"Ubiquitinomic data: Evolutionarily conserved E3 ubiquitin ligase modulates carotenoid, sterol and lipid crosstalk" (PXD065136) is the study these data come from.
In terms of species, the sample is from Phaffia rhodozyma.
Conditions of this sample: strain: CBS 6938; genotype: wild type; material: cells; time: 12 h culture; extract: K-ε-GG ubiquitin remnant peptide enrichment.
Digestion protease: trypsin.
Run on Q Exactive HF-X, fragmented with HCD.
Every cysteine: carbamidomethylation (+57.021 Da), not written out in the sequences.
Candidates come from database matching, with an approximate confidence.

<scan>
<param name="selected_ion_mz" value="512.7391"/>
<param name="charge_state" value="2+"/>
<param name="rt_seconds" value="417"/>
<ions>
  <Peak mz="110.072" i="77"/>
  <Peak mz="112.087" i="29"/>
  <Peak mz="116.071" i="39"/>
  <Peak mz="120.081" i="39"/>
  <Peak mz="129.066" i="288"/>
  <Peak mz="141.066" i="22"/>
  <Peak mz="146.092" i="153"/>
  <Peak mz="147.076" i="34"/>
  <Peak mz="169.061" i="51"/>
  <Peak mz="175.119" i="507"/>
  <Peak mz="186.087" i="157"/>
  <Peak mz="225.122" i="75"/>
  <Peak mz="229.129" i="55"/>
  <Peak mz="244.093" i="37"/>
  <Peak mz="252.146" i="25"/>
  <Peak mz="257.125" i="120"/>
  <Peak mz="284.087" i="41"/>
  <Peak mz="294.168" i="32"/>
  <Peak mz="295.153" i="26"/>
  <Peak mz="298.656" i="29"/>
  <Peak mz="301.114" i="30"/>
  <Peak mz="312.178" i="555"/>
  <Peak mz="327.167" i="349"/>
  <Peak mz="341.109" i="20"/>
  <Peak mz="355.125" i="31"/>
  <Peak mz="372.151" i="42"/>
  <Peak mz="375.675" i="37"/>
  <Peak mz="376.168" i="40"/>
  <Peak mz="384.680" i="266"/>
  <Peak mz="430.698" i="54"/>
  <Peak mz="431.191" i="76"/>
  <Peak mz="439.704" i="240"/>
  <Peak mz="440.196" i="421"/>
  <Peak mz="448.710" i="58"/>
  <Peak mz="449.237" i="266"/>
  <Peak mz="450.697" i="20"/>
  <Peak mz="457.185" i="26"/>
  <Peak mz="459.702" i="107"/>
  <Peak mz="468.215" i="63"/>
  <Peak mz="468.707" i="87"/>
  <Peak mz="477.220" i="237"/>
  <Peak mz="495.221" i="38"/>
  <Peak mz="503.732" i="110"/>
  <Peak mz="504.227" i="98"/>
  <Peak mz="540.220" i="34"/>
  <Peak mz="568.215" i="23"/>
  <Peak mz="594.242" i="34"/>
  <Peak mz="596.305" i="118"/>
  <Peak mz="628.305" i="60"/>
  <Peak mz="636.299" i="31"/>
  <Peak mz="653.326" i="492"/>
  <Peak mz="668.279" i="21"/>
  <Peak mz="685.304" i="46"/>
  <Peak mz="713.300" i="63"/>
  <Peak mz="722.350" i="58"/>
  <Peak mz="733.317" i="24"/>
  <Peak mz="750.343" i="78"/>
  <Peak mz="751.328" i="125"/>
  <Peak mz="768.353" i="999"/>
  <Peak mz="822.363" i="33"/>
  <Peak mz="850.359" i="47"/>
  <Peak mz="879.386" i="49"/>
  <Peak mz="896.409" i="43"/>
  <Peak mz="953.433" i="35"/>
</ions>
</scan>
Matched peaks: 768.353 [y6]; 312.178 [y2]; 175.119 [y1]; 653.326 [y5]; 440.196 [y7-NH3^2]; 327.167 [y5^2]; 129.066 [b2]; 449.237 [y3]; 384.680 [y6^2]; 477.220 [y8^2]; 186.087 [internal GQ]; 751.328 [y6-NH3]; 257.125 [b3]; 596.305 [y4]; 503.732 [precursor-H2O^2]; 504.227 [precursor-NH3^2]; 468.707 [y8-NH3^2]; 110.072 [immonium H]; 713.300 [b7]; 448.710 [y7^2]; 229.129 [a3]; 879.386 [y7-NH3]; 850.359 [b8]; 685.304 [a7]; 896.409 [y7]; 372.151 [b4]; 376.168 [y6-NH3^2]; 120.081 [immonium F]; 244.093 [internal QN[Deamidated]]; 953.433 [y8]; 822.363 [a8]; 294.168 [y2-H2O]; 636.299 [y5-NH3]; 355.125 [b4-NH3]; 301.114 [internal GQN[Deamidated]]; 298.656 [y4^2]; 112.087 [immonium R-NH3]; 295.153 [y2-NH3]; 457.185 [internal N[Deamidated]GFH]
Match: AGQN[Deamidated]GFHHR
Probability: 99%
Other candidates: n/a
Calculated mass: 1023.4635 Da
Precursor error: +0.2 ppm
Share of listed intensity explained: 81%
Cleavages seen: 8 of 8
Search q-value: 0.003
Order taken from the database: none